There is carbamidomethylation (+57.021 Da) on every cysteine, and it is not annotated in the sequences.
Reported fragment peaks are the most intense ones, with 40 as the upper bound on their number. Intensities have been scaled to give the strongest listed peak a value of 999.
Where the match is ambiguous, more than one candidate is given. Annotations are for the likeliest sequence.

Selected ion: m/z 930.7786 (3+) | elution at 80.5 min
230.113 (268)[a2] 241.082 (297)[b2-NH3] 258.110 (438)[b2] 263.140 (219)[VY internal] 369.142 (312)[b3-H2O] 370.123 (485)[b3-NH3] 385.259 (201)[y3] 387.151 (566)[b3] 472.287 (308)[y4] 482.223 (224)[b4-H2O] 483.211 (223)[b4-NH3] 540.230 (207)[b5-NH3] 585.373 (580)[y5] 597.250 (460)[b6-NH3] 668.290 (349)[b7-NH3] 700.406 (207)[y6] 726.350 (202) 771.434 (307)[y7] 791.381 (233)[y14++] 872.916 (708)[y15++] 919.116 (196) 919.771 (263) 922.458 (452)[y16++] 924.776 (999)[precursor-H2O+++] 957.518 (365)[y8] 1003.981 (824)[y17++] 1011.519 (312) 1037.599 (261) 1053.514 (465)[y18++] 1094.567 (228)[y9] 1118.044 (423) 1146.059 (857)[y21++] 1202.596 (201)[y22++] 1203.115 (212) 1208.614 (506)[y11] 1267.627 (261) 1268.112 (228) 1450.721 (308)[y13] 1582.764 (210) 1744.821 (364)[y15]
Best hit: QEELGGAVYVYMNQGGHWADISPLR - 0.90
Modifications: none
Molecular formula: C124H184N34O38S
Calculated mass: 2789.3231 Da
Mass error: -3.3 ppm
Taxon: Mus musculus
Neutral mass: 2789.314 Da

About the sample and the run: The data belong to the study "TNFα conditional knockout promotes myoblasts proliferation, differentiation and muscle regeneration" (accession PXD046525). The analysed material came from Mus musculus. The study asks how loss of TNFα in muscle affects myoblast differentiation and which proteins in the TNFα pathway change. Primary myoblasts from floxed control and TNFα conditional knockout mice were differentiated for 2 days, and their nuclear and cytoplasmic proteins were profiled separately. Nuclear/cytoplasmic protein kit extraction, sonication, acetone precipitation, trypsin digestion, DTT/IAA; nanoLC (EASY-nLC 1200, 25 cm C18, 90 min gradient) on Orbitrap Exploris 480 with FAIMS (-45/-65 V), DDA top-25 HCD. Experimental condition: material: primary myoblasts; genotype: floxed control (Tnf flox); time: 2 days differentiation; extract: cytoplasmic protein fraction. The proteins underwent trypsin digestion. Recorded with HCD fragmentation (instrument: Orbitrap Exploris 480).